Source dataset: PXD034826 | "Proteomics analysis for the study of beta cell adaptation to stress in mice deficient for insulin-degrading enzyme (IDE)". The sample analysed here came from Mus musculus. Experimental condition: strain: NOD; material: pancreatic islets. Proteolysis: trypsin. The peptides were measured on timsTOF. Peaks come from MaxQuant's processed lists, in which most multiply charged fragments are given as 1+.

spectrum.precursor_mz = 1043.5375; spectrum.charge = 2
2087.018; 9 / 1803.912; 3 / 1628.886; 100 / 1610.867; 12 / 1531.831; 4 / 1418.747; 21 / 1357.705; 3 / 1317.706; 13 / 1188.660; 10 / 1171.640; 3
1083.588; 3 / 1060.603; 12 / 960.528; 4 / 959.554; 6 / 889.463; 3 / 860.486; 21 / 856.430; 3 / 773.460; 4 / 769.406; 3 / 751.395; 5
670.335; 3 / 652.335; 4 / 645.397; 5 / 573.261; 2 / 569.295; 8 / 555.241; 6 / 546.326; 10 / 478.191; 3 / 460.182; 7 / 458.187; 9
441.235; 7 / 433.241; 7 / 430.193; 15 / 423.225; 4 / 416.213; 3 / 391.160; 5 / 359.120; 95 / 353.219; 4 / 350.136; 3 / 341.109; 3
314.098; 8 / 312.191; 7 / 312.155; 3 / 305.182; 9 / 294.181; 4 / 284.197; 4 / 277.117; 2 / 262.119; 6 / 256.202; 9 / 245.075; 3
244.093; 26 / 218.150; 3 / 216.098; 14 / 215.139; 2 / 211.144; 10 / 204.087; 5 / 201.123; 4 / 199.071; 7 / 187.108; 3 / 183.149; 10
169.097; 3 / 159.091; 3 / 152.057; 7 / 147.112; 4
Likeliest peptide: (cam)-GEDVPLTEQTVSQVLQSAK (prob. 70%)
Peak labels:
mz,ion
147.112,y1
169.097,int. VS-H2O
183.149,int. PL-CO
187.108,int. VS
201.123,y2-NH3
211.144,int. PL
215.139,int. LT
216.098,a2
218.150,y2
244.093,b2
245.075,int. ED
294.181,int. PLT-H2O
305.182,y3
312.155,int. DVP
312.191,int. PLT
341.109,b3-H2O
359.120,b3
416.213,y4-NH3
430.193,a4
433.241,y4
441.235,int. PLTE
458.187,b4
546.326,y5
555.241,b5
569.295,int. PLTEQ
645.397,y6
773.460,y7
860.486,y8
959.554,y9
1060.603,y10
1171.640,y11-NH3
1188.660,y11
1317.706,y12
1418.747,y13
1531.831,y14
1610.867,y15-H2O
1628.886,y15